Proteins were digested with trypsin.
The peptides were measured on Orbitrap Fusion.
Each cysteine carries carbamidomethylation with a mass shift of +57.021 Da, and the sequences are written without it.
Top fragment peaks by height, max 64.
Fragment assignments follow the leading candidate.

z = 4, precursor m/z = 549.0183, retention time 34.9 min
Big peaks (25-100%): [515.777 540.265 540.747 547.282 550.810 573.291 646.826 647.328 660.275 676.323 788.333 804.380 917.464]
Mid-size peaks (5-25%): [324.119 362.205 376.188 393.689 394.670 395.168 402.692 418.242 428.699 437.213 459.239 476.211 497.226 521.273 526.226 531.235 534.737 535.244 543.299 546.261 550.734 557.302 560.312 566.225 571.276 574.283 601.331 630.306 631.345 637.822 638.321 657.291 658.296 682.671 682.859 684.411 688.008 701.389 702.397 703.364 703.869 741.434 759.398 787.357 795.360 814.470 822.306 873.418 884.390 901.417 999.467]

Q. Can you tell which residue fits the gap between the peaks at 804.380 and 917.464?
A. Gap: 113.084 | Match: leucine or isoleucine (L/I) | Residue mass: 113.084

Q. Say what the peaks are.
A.
418.242	y3 +KDR
547.282	y4 +E
676.323	y5 +E
804.380	y6 +Q
402.692	y6(2+)
917.464	y7 +I
459.239	y7(2+)
515.777	y8(2+) +L
573.291	y9(2+) +D
646.826	y10(2+) +F
703.364	y11(2+) +I
688.008	y16(3+)
531.235	b4
660.275	b5 +E
788.333	b6 +Q
394.670	b6(2+)
901.417	b7 +I
787.357	y6-NH3
393.689	y6-H2O(2+)
637.822	y10-H2O(2+)
884.390	b7-NH3
873.418	a7
376.188	int(IFD)
638.321	y10-H2O(2+) iso1
647.328	y10(2+) iso1
703.869	y11(2+) iso1

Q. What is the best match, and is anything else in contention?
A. MQRDEQIFDLIQEEKDR
Match confidence: 0.99